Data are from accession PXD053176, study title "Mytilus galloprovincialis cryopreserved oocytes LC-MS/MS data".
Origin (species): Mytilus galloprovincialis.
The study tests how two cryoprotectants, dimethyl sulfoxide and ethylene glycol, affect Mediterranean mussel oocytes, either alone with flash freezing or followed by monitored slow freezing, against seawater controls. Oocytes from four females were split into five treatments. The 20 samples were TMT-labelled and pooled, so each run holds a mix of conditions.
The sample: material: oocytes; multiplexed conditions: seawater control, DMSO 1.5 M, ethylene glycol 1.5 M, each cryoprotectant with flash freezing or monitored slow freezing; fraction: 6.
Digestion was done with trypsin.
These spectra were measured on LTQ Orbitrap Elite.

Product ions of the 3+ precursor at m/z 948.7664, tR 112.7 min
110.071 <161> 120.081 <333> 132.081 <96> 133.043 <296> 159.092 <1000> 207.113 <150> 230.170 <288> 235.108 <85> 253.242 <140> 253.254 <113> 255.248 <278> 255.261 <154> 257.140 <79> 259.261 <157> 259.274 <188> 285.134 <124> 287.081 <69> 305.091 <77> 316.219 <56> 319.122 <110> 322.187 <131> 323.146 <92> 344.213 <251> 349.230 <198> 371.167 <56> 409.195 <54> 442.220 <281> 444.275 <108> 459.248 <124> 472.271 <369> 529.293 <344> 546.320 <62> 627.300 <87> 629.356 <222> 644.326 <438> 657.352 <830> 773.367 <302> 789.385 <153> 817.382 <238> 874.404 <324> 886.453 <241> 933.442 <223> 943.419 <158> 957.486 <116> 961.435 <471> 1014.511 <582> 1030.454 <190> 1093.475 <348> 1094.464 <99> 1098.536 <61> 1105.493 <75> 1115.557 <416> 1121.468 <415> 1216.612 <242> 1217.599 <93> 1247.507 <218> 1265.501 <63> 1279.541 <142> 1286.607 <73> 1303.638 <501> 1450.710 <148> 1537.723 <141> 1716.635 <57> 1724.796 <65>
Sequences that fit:
* (tmt)-NQGQC(cam)GSC(cam)WSFSTTGALEGQHFR 0.99
Molecular formula: C117[13C]4H179N36[15N]O39S2 | Theoretical neutral mass: 2843.2707 Da | Precursor mass error: +2.3 ppm | Explained intensity: 81% | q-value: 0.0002
Labelled peaks:
110.071,imm H
120.081,imm F
133.043,imm C(cam)
159.092,imm W
207.113,int(SF-CO)
230.170,whole tag
235.108,int(SF)
257.140,int(HF-CO)
285.134,int(HF)
287.081,int(C(cam)GS-H2O)
305.091,int(C(cam)GS)
316.219,a1
322.187,y2
323.146,int(GQH)
344.213,b1
442.220,y3-NH3
444.275,a2
459.248,y3
472.271,b2
529.293,b3
627.300,y5-NH3
629.356,a4
644.326,y5
657.352,b4
773.367,y6
789.385,a5
817.382,b5
874.404,b6
886.453,y7
933.442,a7
943.419,b7-H2O
957.486,y8
961.435,b7
1014.511,y9
1093.475,a8
1094.464,y19 2+
1098.536,y10-NH3
1115.557,y10
1121.468,b8
1216.612,y11
1286.607,y12-NH3
1303.638,y12
1450.710,y13